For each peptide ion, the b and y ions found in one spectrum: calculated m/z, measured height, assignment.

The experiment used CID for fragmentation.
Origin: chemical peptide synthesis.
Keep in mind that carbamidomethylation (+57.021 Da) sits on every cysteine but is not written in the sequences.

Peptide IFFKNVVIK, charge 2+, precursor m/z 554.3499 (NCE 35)
260.20;10% y2
261.16;17% b2
286.69;3% y5^2+
359.27;3% y3
408.23;5% b3
424.27;28% y7^2+
424.76;13% b7^2+
458.33;7% y4
481.30;5% b8^2+
497.81;100% y8^2+
536.32;17% b4
572.38;19% y5
650.37;2% b5
700.47;18% y6
749.43;4% b6
847.54;58% y7
848.50;35% b7
961.59;15% b8
994.61;4% y8

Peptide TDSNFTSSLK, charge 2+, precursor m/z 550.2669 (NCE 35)
217.08;28% b2
260.20;3% y2
304.11;4% b3
347.23;9% y3
418.16;5% b4
434.26;19% y4
442.23;7% y8^2+
499.74;3% y9^2+
535.31;40% y5
565.23;10% b5
666.27;4% b6
682.38;35% y6
753.30;3% b7
796.42;18% y7
840.34;1% b8
883.45;100% y8
953.42;3% b9
998.48;5% y9

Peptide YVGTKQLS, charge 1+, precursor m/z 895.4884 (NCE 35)
421.21;7% b4
475.29;6% y4
549.30;14% b5
576.34;4% y5
633.36;20% y6
677.36;39% b6
732.43;2% y7
790.45;100% b7

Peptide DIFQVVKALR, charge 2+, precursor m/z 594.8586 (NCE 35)
175.12;3% y1
229.12;9% b2
288.20;6% y2
343.24;3% y6^2+
359.24;25% y3
376.19;9% b3
407.27;11% y7^2+
480.80;100% y8^2+
487.34;33% y4
504.25;12% b4
507.80;1% b9^2+
537.35;27% y9^2+
586.40;85% y5
603.31;11% b5
685.47;49% y6
702.38;6% b6
813.53;26% y7
901.51;5% b8
960.60;19% y8
1014.60;5% b9

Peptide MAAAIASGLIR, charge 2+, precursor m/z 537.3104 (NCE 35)
175.12;6% y1
203.08;6% b2
274.12;16% b3
288.20;7% y2
345.16;21% b4
365.23;2% y7^2+
401.29;4% y3
436.27;4% y9^2+
458.24;67% b5
529.28;21% b6
545.34;37% y5
616.38;100% y6
673.33;3% b8
729.46;39% y7
786.42;7% b9
800.50;15% y8
871.54;19% y9
899.50;7% b10
942.57;3% y10

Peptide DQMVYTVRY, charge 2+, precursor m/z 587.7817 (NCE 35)
182.08;4% y1
244.09;31% b2
338.18;19% y2
375.13;34% b3
437.25;9% y3
466.24;1% y7^2+
474.20;47% b4
497.24;57% b8^2+
538.30;24% y4
637.27;12% b5
701.36;100% y5
738.31;5% b6
800.43;31% y6
837.38;6% b7
931.47;33% y7
993.48;16% b8